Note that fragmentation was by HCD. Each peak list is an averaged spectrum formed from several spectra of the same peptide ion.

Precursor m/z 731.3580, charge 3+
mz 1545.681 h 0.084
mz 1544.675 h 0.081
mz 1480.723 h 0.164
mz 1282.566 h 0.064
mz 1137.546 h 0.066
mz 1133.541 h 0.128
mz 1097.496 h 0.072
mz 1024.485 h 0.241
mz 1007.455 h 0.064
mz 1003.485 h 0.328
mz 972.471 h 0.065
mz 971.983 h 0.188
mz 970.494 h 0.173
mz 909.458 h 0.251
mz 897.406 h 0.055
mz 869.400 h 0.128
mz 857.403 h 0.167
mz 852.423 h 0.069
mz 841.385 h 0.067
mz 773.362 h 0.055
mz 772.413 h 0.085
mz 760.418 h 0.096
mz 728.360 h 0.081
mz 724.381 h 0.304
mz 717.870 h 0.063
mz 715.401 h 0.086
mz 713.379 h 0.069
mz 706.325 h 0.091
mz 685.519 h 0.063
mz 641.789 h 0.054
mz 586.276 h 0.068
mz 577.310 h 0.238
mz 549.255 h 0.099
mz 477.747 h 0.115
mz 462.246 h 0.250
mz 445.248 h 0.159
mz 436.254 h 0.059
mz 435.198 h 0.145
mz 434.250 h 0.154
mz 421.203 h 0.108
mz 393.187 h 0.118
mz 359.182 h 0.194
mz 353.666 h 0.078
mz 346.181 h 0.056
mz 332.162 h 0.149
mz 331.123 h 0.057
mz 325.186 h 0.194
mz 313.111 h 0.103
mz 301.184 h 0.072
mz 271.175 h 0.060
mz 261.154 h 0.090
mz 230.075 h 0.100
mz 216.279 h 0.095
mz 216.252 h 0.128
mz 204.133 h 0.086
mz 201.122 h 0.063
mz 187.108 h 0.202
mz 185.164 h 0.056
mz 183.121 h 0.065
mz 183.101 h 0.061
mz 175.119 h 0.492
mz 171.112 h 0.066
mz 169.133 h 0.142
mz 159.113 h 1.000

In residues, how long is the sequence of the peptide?
Residues: 18.

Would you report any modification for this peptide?
Yes: oxidation on M8 and oxidation on T16.

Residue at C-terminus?
R = arginine.

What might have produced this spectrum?
SVPVQHPM[+15.9949]YIDGQFVT[+15.9949]WR 0.85; alternatively SVPVQH[+15.9949]PMYIDGQFVT[+15.9949]WR 0.10
The doubt is over which residue is modified.

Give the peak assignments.
175.119 → y1
577.310 → y4
724.381 → y5
909.458 → y7
1024.485 → y8
841.385 → y13 2+
1003.485 → y16 2+
187.108 → b2
1007.455 → y8-NH3
1480.723 → y12-CH4SO
159.113 → a2
325.186 → internal-PVQ
462.246 → internal-PVQH
706.325 → internal-PVQHPM[+15.9949]

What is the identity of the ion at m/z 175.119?
m/z 175.119 is identified as y1, representing the last residue (R), charge 1+.

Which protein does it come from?
Lactaldehyde dehydrogenase (aldA, P25553), residues 2 to 19.